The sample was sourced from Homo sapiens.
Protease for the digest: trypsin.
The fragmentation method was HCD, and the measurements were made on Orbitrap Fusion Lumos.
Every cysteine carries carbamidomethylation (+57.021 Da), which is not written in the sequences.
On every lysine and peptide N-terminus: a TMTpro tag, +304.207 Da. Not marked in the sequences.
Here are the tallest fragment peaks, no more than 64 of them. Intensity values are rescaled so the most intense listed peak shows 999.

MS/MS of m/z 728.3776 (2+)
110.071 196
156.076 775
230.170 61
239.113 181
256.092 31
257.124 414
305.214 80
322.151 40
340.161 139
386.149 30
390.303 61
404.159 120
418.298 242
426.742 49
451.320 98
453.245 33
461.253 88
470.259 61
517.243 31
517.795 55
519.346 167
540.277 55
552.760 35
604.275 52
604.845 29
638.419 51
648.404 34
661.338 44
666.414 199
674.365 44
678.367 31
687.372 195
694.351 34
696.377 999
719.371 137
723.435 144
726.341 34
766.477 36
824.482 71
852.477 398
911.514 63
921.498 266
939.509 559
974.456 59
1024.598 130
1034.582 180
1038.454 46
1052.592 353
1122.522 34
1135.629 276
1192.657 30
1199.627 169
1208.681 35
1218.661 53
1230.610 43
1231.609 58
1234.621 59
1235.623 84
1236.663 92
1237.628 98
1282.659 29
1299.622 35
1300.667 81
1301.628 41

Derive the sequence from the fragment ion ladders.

The 2+ precursor ion, m/z 728.3776, has neutral mass 1454.741 Da.

y ladder (C-terminus first), start = water + proton (19.018):
y1 156.076: +137.058 = H
y2 257.124: +101.048 = T
y3 404.159: +147.035 = M(+15.99)
y4 517.243: +113.084 = L/I
y5 604.275: +87.032 = S
y? 1038.454: +434.179 = residues left unassigned
Gap from the last y ion to MH+: 417.29 = L/I with the terminal +304.21

b series | from N-terminus | start H+ (1.007):
b1 418.298: +417.291 = L/I with the terminal +304.21
b2 519.346: +101.048 = T
b3 666.414: +147.068 = F
b4 723.435: +57.021 = G
b5 852.477: +129.042 = E
b6 939.509: +87.032 = S
b7 1052.592: +113.083 = L/I
b8 1199.627: +147.035 = M(+15.99)
b9 1300.667: +101.040 = T
MH+ less water exceeds the last b ion by 137.07, corresponding to H

The peptide matched here is LTFGESLM(ox)TH; its mass is calculated as 1454.740 Da. Note that the steps do not separate L from I.

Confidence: 99%
Peak identities:
- y1+, 156.076
- y2+, 257.124
- y3+, 404.159
- y4+, 517.243
- y5+, 604.275
- y9+, 1038.454
- b1+, 418.298
- b2+, 519.346
- b3+, 666.414
- b4+, 723.435
- b5+, 852.477
- b6+, 939.509
- b7+, 1052.592
- b8+, 1199.627
- b9+, 1300.667
- y2-H2O+, 239.113
- y3-CH4SO+, 340.161
- y3-H2O+, 386.149
- y4-CH4SO+, 453.245
- y5-CH4SO+, 540.277
- y7-CH4SO+, 726.341
- y9-CH4SO+, 974.456
- b3-H2O+, 648.404
- b6-H2O+, 921.498
- b7-H2O+, 1034.582
- b8-CH4SO+, 1135.629
- b9-H2O+, 1282.659
- a1+, 390.303
- a3+, 638.419
- a5+, 824.482
- a6+, 911.514
- a7+, 1024.598
- precursor-CH4SO++, 696.377
- precursor-H2O++, 719.371
- imm(H), 110.071
- whole tag, 305.214